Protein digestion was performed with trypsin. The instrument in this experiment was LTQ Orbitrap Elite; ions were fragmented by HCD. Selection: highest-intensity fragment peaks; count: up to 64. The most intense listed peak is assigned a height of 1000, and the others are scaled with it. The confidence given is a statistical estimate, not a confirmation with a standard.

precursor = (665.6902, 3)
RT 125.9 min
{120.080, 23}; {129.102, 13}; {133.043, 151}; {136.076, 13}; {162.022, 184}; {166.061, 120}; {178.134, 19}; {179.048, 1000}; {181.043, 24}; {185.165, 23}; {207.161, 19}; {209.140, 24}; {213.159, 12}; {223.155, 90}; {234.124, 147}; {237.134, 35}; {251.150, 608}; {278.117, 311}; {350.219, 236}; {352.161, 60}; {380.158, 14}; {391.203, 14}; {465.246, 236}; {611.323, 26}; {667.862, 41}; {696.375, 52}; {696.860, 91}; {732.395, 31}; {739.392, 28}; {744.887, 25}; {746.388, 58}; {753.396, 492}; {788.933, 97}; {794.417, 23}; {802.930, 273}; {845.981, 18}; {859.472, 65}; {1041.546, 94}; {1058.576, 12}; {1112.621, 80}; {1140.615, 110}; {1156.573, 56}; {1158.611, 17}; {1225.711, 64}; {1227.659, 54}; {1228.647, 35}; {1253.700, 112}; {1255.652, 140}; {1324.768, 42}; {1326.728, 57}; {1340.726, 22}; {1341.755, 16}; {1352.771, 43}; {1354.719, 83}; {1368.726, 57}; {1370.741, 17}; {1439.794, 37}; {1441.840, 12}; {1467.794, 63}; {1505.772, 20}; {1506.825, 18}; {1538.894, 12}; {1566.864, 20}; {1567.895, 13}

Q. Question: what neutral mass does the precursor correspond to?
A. 1994.049 Da, the result of (m/z minus 1.00728) times 3.

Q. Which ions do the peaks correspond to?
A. 179.048: y1 +C[+57.0215] | 278.117: y2 +V | 391.203: y3 +L | 251.150: b2 +LH | 350.219: b3 +V | 465.246: b4 +D | 611.323: b10^2 | 667.862: b11^2 +L | 696.375: b12^2 +G | 1505.772: b13 +N | 753.396: b13^2 | 802.930: b14^2 +V | 859.472: b15^2 +L | 744.887: b13-NH3^2 | 794.417: b14-NH3^2 | 223.155: a2 | 185.165: VL-CO internal | 209.140: HV-CO internal | 213.159: VL internal | 237.134: HV internal | 352.161: HVD internal | 120.080: Imm-F | 133.043: Imm-C(cam)

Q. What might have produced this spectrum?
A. LHVDPENFRLLGNVLVC[+57.0215]
Confidence in the match: 0.99

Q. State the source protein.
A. Hemoglobin subunit delta (HBD, P02042), residues 97 to 113; the same sequence is also encoded elsewhere (other genes: 1).

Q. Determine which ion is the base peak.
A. The ion y1 gives the peak at m/z 179.048; it corresponds to the last residue (C), charge 1+.

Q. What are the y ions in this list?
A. y1, y2 and y3.